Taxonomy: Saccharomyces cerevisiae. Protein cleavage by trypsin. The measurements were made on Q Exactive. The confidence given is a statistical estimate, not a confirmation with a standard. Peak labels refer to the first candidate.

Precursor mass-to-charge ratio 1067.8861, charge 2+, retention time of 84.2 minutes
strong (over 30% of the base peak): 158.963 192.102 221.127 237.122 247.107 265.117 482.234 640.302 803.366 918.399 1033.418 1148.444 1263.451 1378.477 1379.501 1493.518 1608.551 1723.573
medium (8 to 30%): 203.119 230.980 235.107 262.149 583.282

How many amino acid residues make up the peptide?
A total of 18 residues.

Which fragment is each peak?
y2	262.15
y4	482.23
y5	583.28
y6	640.30
y7	803.37
y8	918.40
y9	1033.42
y10	1148.44
y13	1493.52
y14	1608.55
y15	1723.57
b2	265.12
b2-H2O	247.11
a2	237.12

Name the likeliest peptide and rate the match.
YTFDDDDDDDDYGTGYSR
Certainty: very strong, 99%
Competing matches: none found

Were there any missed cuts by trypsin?
Count: 0.

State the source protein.
LAS seventeen-binding protein 3 (LSB3, P43603), residues 274 to 291.

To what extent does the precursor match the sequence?
Compared with the calculated m/z (1067.8852), the error amounts to +0.8 ppm.

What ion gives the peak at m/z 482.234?
m/z 482.234 is assigned as y4, that is, the last 4 residues (GYSR), charge 1+.